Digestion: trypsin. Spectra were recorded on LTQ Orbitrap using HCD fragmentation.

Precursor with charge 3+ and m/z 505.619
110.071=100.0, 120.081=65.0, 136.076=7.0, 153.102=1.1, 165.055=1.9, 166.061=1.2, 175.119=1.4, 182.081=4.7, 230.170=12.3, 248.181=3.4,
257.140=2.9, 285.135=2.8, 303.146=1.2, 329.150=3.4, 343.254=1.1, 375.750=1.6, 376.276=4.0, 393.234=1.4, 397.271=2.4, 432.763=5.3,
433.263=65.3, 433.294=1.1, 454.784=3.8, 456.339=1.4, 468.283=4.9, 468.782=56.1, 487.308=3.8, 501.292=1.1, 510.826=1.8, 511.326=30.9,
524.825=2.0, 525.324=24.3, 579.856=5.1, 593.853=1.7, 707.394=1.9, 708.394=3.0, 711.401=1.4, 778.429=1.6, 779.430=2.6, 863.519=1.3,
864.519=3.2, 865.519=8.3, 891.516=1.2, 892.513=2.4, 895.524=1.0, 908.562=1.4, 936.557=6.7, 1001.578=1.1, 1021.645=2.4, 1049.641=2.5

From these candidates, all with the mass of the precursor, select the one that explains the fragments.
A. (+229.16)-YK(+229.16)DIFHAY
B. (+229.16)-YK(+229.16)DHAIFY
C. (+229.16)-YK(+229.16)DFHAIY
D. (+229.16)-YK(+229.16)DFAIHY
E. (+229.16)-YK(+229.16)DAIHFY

Answer: E, (+229.16)-YK(+229.16)DAIHFY. Matches among the b and y ions: 5 for A, 7 for B, 5 for C, 5 for D and 11 for E.

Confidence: confident
Annotated peaks: immonium H = 110.07, b3²⁺ = 433.26, immonium F = 120.08, b4²⁺ = 468.78, b5²⁺ = 525.32, tag ion = 230.17, b3 = 865.52, immonium Y = 136.08, b4 = 936.56, y1 = 182.08, y2 = 329.15, internal-HF-CO = 257.14, internal-HF = 285.14, b5 = 1049.64, a5 = 1021.65, b6²⁺ = 593.85, b2²⁺ = 375.75, a4 = 908.56, b1 = 393.23